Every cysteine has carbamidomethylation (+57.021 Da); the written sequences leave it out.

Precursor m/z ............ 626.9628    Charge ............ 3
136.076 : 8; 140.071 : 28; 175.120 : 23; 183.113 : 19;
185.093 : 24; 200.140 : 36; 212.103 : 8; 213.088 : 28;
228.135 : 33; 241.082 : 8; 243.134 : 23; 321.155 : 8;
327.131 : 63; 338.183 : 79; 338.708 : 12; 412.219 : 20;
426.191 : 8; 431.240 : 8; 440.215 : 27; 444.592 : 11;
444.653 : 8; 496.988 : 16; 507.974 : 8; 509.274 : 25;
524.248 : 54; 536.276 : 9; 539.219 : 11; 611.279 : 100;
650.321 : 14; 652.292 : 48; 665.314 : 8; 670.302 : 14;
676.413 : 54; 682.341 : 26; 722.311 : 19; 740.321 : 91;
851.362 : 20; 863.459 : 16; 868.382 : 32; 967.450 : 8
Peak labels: [(175.120, "y1"), (338.183, "y2"), (524.248, "y4"), (611.279, "y5"), (740.321, "y6"), (868.382, "y7"), (967.450, "y8"), (670.302, "b6"), (321.155, "y2-NH3"), (722.311, "y6-H2O"), (851.362, "y7-NH3"), (213.088, "b2-H2O"), (652.292, "b6-H2O"), (200.140, "NI-CO internal"), (228.135, "NI internal"), (243.134, "LE internal"), (327.131, "PDN internal"), (440.215, "PDNI internal"), (682.341, "PDNILE internal"), (136.076, "imm Y")]
Leading candidate: ETPDNILEVQESGEYR
Est. probability: 99%
Molecular formula: C79H123N21O32; Calculated mass: 1877.8643 Da; Precursor error: +1.2 ppm; Explained intensity: 70%; Protein match: Fc receptor-like protein 5 (FCRL5, Q96RD9)

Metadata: The sample analysed here came from Homo sapiens. Digested with trypsin. Which fragmentation method? HCD.